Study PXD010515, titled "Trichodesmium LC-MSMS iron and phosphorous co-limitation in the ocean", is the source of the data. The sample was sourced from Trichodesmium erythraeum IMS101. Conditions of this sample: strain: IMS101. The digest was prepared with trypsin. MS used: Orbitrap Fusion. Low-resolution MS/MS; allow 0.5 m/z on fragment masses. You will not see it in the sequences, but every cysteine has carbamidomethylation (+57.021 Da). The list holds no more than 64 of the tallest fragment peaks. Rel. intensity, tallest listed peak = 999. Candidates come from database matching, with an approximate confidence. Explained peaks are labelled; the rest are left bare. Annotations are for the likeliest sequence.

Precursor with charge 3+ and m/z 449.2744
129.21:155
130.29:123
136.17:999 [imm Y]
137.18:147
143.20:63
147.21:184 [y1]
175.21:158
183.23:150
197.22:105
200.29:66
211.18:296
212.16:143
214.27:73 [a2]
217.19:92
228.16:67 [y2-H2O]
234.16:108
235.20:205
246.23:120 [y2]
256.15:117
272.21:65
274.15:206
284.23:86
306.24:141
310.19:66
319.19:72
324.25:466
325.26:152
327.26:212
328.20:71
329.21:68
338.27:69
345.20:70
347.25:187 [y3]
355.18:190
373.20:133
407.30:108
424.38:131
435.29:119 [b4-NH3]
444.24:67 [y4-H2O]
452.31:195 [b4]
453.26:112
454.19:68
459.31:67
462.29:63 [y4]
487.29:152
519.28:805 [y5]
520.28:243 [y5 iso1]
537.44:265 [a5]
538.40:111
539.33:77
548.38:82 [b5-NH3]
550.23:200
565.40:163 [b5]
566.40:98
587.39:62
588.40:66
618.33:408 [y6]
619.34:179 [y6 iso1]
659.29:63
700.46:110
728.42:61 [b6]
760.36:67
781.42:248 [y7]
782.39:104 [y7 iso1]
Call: KIPLLYVGDTVK
Match confidence: 99%
Modified residues: none | Molecular formula: C64H108N14O17 | Calculated monoisotopic mass: 1344.8017 Da | Error: -0.2 ppm | Cleavages seen: 8 of 11 | Organism: Trichodesmium erythraeum | Measured neutral mass: 1344.801 Da | Order not shown by the fragments: K1-L4